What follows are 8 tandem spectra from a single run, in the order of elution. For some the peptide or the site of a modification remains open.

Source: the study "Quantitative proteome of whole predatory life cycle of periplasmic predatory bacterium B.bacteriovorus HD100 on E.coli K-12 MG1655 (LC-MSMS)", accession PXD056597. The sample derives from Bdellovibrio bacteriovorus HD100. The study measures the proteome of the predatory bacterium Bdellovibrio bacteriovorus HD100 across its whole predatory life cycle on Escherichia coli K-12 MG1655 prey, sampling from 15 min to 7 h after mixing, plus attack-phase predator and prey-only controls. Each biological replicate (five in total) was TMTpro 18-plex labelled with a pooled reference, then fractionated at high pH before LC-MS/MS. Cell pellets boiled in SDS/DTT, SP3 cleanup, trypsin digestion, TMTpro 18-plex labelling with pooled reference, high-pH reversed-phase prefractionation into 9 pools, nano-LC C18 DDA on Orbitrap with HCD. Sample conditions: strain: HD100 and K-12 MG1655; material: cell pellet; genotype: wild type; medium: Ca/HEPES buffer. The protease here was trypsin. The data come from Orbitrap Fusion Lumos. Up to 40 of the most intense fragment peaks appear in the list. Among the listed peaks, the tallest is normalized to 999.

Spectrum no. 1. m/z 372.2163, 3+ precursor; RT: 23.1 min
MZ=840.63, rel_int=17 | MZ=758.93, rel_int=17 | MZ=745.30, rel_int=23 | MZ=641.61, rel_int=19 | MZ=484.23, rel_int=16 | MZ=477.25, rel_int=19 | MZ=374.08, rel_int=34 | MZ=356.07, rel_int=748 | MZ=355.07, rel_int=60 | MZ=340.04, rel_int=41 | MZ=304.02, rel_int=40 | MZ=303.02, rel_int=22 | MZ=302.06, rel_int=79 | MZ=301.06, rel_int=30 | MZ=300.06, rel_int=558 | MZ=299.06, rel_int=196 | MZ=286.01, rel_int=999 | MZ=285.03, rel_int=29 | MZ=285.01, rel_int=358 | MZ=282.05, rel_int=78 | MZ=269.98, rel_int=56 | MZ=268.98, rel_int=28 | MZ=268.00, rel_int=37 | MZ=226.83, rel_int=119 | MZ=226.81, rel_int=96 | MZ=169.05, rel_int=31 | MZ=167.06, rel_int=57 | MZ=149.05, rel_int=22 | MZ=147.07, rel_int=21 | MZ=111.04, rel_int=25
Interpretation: unassigned

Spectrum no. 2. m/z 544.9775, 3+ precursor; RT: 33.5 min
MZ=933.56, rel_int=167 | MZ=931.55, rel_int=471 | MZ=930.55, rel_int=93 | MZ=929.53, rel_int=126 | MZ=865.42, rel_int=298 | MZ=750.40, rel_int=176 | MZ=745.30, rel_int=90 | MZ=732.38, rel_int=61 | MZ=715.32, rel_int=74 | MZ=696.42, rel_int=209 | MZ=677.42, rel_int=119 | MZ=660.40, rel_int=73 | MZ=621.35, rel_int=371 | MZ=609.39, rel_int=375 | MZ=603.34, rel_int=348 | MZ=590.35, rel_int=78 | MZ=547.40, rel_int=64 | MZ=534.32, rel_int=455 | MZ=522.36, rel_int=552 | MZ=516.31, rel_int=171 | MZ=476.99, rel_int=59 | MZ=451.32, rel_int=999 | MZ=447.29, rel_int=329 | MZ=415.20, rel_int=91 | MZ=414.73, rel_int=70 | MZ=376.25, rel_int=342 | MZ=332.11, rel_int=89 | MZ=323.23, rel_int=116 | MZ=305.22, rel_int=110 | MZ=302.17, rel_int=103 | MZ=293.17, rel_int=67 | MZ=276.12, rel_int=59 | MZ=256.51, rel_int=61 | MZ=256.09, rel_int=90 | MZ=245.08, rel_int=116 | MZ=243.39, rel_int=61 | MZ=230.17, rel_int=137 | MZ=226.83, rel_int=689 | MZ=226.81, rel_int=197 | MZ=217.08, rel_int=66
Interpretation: unassigned

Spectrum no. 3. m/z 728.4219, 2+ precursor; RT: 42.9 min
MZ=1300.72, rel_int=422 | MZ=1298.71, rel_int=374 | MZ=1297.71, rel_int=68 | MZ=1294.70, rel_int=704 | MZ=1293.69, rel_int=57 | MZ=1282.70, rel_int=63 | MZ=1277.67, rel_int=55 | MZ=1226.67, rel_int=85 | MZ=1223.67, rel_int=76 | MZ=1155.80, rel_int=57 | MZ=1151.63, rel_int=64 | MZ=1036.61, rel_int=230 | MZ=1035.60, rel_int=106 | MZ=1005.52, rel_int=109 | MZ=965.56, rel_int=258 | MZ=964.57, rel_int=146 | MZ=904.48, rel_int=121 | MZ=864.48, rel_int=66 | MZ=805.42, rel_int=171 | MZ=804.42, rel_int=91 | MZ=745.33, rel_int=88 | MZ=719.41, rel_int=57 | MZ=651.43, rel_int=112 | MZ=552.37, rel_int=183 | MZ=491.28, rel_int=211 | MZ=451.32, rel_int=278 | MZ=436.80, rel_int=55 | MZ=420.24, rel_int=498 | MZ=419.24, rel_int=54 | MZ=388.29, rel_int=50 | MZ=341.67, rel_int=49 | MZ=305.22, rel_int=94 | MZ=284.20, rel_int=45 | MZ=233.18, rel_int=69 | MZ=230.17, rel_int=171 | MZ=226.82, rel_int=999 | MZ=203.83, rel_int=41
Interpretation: unidentified

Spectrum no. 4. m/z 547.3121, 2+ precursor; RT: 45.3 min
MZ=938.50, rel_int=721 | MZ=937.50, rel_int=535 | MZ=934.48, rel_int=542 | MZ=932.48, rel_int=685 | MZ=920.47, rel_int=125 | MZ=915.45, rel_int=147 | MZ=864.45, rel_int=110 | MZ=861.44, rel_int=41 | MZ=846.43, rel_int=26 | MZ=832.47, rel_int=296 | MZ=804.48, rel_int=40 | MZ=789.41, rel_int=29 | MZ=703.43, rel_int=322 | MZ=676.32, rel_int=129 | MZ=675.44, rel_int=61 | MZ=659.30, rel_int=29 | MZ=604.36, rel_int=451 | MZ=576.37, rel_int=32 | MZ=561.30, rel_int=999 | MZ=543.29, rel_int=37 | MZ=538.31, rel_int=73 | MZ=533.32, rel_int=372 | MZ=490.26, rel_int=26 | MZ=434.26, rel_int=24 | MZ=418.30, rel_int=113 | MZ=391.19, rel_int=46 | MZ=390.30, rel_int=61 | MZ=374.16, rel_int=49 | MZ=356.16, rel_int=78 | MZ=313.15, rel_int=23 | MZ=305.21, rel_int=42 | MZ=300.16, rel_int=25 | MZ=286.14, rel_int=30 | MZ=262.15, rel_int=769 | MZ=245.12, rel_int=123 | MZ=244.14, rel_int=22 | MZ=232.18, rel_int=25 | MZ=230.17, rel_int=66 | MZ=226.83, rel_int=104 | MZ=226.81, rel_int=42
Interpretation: (+304.21)-LDAVESR - 80% / none of these - 20%
Ions assigned:
MZ=938.50, rel_int=721, id=? | MZ=937.50, rel_int=535, id=? | MZ=934.48, rel_int=542, id=? | MZ=932.48, rel_int=685, id=? | MZ=920.47, rel_int=125, id=? | MZ=915.45, rel_int=147, id=? | MZ=864.45, rel_int=110, id=? | MZ=861.44, rel_int=41, id=? | MZ=846.43, rel_int=26, id=? | MZ=832.47, rel_int=296, id=b5 | MZ=804.48, rel_int=40, id=a5 | MZ=789.41, rel_int=29, id=? | MZ=703.43, rel_int=322, id=b4 | MZ=676.32, rel_int=129, id=y6 | MZ=675.44, rel_int=61, id=a4 | MZ=659.30, rel_int=29, id=y6-17 | MZ=604.36, rel_int=451, id=b3 | MZ=576.37, rel_int=32, id=a3 | MZ=561.30, rel_int=999, id=y5 | MZ=543.29, rel_int=37, id=y5-18 | MZ=538.31, rel_int=73, id=precursor-18^2 | MZ=533.32, rel_int=372, id=b2 | MZ=490.26, rel_int=26, id=y4 | MZ=434.26, rel_int=24, id=? | MZ=418.30, rel_int=113, id=b1 | MZ=391.19, rel_int=46, id=y3 | MZ=390.30, rel_int=61, id=a1 | MZ=374.16, rel_int=49, id=y3-17 | MZ=356.16, rel_int=78, id=? | MZ=313.15, rel_int=23, id=? | MZ=305.21, rel_int=42, id=intact tag | MZ=300.16, rel_int=25, id=internal-AVE | MZ=286.14, rel_int=30, id=internal-DAV | MZ=262.15, rel_int=769, id=y2 | MZ=245.12, rel_int=123, id=y2-17 | MZ=244.14, rel_int=22, id=y2-18 | MZ=232.18, rel_int=25, id=? | MZ=230.17, rel_int=66, id=? | MZ=226.83, rel_int=104, id=? | MZ=226.81, rel_int=42, id=?

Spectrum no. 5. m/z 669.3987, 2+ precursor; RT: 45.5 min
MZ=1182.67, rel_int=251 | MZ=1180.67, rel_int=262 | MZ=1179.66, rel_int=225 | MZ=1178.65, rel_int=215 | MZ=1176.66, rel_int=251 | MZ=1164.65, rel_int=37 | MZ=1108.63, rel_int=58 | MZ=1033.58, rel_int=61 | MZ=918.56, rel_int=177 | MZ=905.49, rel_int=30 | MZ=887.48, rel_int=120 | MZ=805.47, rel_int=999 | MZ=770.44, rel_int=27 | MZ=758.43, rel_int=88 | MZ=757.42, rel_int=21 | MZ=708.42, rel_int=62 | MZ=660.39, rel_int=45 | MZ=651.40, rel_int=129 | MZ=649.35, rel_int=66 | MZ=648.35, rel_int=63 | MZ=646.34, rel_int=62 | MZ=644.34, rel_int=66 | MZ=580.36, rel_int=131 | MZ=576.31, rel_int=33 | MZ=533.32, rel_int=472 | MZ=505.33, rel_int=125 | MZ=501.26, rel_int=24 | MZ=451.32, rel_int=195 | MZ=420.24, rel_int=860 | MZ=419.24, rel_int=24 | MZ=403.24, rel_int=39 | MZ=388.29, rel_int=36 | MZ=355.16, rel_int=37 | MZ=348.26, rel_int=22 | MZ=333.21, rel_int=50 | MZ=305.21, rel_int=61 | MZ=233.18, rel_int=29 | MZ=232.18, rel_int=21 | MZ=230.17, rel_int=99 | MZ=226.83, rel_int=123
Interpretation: (+304.21)-DPGLAEK(+304.21) - 55% / none of these - 45%
Ions assigned:
MZ=1182.67, rel_int=251, id=? | MZ=1180.67, rel_int=262, id=? | MZ=1179.66, rel_int=225, id=? | MZ=1178.65, rel_int=215, id=? | MZ=1176.66, rel_int=251, id=? | MZ=1164.65, rel_int=37, id=? | MZ=1108.63, rel_int=58, id=? | MZ=1033.58, rel_int=61, id=? | MZ=918.56, rel_int=177, id=y6 | MZ=905.49, rel_int=30, id=? | MZ=887.48, rel_int=120, id=b6 | MZ=805.47, rel_int=999, id=? | MZ=770.44, rel_int=27, id=? | MZ=758.43, rel_int=88, id=b5 | MZ=757.42, rel_int=21, id=? | MZ=708.42, rel_int=62, id=? | MZ=660.39, rel_int=45, id=precursor-18^2 | MZ=651.40, rel_int=129, id=y3 | MZ=649.35, rel_int=66, id=? | MZ=648.35, rel_int=63, id=? | MZ=646.34, rel_int=62, id=? | MZ=644.34, rel_int=66, id=? | MZ=580.36, rel_int=131, id=y2 | MZ=576.31, rel_int=33, id=? | MZ=533.32, rel_int=472, id=? | MZ=505.33, rel_int=125, id=? | MZ=501.26, rel_int=24, id=? | MZ=451.32, rel_int=195, id=y1 | MZ=420.24, rel_int=860, id=b1 | MZ=419.24, rel_int=24, id=? | MZ=403.24, rel_int=39, id=? | MZ=388.29, rel_int=36, id=? | MZ=355.16, rel_int=37, id=? | MZ=348.26, rel_int=22, id=? | MZ=333.21, rel_int=50, id=? | MZ=305.21, rel_int=61, id=intact tag | MZ=233.18, rel_int=29, id=? | MZ=232.18, rel_int=21, id=? | MZ=230.17, rel_int=99, id=? | MZ=226.83, rel_int=123, id=?

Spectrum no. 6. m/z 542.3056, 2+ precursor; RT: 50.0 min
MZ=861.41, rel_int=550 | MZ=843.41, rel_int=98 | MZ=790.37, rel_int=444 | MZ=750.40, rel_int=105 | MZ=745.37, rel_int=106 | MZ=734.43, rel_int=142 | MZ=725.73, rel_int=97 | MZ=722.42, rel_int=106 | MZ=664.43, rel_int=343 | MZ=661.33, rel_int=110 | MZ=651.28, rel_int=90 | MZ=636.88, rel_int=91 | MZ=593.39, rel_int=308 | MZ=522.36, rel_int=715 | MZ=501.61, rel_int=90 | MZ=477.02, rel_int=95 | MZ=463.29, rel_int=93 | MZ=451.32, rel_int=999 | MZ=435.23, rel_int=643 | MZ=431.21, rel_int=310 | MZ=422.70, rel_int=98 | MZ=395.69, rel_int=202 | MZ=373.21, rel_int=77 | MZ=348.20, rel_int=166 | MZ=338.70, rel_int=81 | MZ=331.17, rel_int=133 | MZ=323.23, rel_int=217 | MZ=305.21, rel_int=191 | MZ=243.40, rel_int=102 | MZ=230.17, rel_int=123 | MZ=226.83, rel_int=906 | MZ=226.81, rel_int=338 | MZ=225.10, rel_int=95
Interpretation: unknown

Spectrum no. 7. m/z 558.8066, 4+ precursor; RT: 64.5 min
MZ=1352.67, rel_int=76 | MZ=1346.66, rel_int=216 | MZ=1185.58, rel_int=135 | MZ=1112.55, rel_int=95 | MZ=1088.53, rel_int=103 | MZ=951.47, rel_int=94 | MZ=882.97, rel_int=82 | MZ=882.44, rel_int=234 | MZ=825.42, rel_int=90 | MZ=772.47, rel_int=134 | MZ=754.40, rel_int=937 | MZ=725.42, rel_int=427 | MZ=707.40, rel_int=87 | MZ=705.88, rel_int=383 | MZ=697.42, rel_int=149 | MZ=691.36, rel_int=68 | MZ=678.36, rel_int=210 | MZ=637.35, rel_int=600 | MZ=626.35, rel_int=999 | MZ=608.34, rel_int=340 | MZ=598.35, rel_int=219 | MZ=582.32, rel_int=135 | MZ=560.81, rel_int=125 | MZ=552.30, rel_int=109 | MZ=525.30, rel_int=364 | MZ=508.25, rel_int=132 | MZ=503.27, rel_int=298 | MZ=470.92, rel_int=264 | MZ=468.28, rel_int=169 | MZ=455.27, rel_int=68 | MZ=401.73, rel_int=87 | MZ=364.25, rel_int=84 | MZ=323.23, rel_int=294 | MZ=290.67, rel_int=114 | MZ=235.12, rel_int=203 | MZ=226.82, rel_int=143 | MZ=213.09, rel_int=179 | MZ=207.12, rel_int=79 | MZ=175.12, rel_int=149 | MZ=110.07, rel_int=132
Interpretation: no peptide assigned

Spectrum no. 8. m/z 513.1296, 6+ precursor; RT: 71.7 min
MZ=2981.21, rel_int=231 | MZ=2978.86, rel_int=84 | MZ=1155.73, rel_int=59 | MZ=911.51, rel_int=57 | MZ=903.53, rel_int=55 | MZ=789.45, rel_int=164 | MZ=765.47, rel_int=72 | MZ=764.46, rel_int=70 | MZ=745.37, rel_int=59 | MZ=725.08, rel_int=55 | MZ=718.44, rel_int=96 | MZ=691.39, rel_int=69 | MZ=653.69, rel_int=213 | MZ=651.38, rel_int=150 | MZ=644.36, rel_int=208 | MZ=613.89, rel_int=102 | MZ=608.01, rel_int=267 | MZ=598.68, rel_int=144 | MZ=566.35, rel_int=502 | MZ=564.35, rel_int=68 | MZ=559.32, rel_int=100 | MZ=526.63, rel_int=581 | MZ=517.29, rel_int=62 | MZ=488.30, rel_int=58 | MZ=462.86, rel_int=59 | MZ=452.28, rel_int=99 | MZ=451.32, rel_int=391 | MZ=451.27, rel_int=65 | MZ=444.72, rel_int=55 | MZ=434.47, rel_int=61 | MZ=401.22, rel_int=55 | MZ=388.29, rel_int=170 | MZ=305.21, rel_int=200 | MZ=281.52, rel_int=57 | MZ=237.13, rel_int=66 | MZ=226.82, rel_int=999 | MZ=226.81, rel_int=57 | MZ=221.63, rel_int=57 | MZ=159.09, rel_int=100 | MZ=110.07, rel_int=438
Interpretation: (+304.21)-FAQLHK(+304.21)EDPFHIVHSIDK(+304.21) - 99%
Mods: a TMTpro tag on the N-terminus, a TMTpro tag on K6 and a TMTpro tag on K18
Mass error: +0.3 ppm
Bond coverage: 11 of 17
Ions assigned:
MZ=2981.21, rel_int=231, id=? | MZ=2978.86, rel_int=84, id=? | MZ=1155.73, rel_int=59, id=? | MZ=911.51, rel_int=57, id=b10^2 | MZ=903.53, rel_int=55, id=? | MZ=789.45, rel_int=164, id=b8^2 | MZ=765.47, rel_int=72, id=? | MZ=764.46, rel_int=70, id=b4 | MZ=745.37, rel_int=59, id=? | MZ=725.08, rel_int=55, id=y13^3 | MZ=718.44, rel_int=96, id=? | MZ=691.39, rel_int=69, id=b12^3 | MZ=653.69, rel_int=213, id=b11^3 | MZ=651.38, rel_int=150, id=b3 | MZ=644.36, rel_int=208, id=? | MZ=613.89, rel_int=102, id=? | MZ=608.01, rel_int=267, id=b10^3 | MZ=598.68, rel_int=144, id=? | MZ=566.35, rel_int=502, id=y2 | MZ=564.35, rel_int=68, id=? | MZ=559.32, rel_int=100, id=? | MZ=526.63, rel_int=581, id=b8^3 | MZ=517.29, rel_int=62, id=? | MZ=488.30, rel_int=58, id=b7^3 | MZ=462.86, rel_int=59, id=? | MZ=452.28, rel_int=99, id=b1 | MZ=451.32, rel_int=391, id=y1 | MZ=451.27, rel_int=65, id=? | MZ=444.72, rel_int=55, id=? | MZ=434.47, rel_int=61, id=? | MZ=401.22, rel_int=55, id=? | MZ=388.29, rel_int=170, id=? | MZ=305.21, rel_int=200, id=intact tag | MZ=281.52, rel_int=57, id=? | MZ=237.13, rel_int=66, id=internal-VH | MZ=226.82, rel_int=999, id=? | MZ=226.81, rel_int=57, id=? | MZ=221.63, rel_int=57, id=? | MZ=159.09, rel_int=100, id=? | MZ=110.07, rel_int=438, id=immonium H